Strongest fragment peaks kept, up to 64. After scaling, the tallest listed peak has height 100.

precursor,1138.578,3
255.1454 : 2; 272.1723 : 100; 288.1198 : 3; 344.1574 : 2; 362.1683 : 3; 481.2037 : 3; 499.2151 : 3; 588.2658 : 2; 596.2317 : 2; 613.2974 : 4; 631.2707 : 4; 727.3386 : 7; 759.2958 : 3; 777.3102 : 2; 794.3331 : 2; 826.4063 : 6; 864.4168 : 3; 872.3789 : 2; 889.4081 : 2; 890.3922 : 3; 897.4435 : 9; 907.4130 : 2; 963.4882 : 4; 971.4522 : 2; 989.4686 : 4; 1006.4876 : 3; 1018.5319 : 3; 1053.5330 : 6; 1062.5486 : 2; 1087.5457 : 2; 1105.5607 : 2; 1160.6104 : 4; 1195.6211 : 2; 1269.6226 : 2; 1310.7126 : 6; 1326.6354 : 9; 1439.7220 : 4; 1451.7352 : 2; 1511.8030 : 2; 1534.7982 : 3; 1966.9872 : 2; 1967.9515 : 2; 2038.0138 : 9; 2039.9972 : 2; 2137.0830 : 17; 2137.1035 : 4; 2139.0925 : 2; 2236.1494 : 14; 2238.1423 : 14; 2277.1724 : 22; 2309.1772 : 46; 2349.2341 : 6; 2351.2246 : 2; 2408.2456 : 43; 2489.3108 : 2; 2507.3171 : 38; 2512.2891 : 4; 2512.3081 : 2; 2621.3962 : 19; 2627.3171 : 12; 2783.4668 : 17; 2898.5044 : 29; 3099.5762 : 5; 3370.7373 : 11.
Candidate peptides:
* TADGK(carb)DYLVVATTRPETLLGDTGVAVNPEDPR [90%]
Formula: C146H237N41O53 | Theoretical neutral mass: 3412.7110 Da | Intensity explained: 73% | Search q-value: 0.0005 | Protein's organism: Enterobacter cloacae | Neutral mass: 3412.712 Da
Labelled peaks: 272.1723 y2; 613.2974 y5; 727.3386 y6; 826.4063 y7; 897.4435 y8; 1053.5330 y10; 1269.6226 y12; 1326.6354 y13; 1439.7220 y14; 1018.5319 y19++; 2137.0830 y20; 2238.1423 y21; 2309.1772 y22; 2408.2456 y23; 2507.3171 y24; 1310.7126 y25++; 2783.4668 y26; 288.1198 b3; 631.2707 b6; 794.3331 b7; 907.4130 b8; 1006.4876 b9; 1105.5607 b10; 1534.7982 b14; 2898.5044 b28; 255.1454 y2-NH3; 1195.6211 y23-H2O++; 2489.3108 y24-H2O; 499.2151 b5-NH3; 777.3102 b7-NH3; 889.4081 b8-H2O; 890.3922 b8-NH3; 989.4686 b9-NH3; 1087.5457 b10-H2O; 344.1574 DGK(carb) internal

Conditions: Taxonomy: Enterobacter cloacae. The sample: strain: ATCC 23355; material: cell lysate; extract: streptavidin enrichment of click-labelled proteins. Proteins were proteolysed with trypsin. Spectrometer: Q Exactive Plus. Fragment m/z values are singly charged equivalents where a charge could be assigned, and as recorded otherwise.